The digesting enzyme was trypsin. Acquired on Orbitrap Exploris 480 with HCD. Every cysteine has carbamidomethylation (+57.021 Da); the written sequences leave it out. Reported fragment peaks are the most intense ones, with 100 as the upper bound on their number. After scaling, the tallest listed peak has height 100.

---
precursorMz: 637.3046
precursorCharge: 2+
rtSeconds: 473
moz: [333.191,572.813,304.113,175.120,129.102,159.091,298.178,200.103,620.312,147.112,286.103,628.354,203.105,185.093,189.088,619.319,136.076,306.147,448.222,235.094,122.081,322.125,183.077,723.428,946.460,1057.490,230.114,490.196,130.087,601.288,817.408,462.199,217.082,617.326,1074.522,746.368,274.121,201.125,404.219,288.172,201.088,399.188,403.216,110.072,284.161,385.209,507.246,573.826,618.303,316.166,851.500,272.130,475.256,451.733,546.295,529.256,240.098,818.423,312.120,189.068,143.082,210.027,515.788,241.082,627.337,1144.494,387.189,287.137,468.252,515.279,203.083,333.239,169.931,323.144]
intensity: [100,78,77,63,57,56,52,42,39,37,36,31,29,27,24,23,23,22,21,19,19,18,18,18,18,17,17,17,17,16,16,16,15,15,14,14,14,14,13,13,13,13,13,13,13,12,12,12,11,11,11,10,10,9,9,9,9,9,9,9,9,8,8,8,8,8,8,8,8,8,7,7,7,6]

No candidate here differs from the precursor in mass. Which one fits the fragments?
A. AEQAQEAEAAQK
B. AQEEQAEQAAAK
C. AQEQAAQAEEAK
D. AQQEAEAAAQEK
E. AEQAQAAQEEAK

AQQEAEAAAQEK, candidate D.

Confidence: 99%
Fragment matches: 147.112: y1; 404.219: y3; 475.256: y4; 546.295: y5; 617.326: y6; 746.368: y7; 817.408: y8; 946.460: y9; 1074.522: y10; 200.103: b2; 129.102: y1-H2O; 130.087: y1-NH3; 387.189: y3-NH3; 529.256: y5-NH3; 1057.490: y10-NH3; 183.077: b2-NH3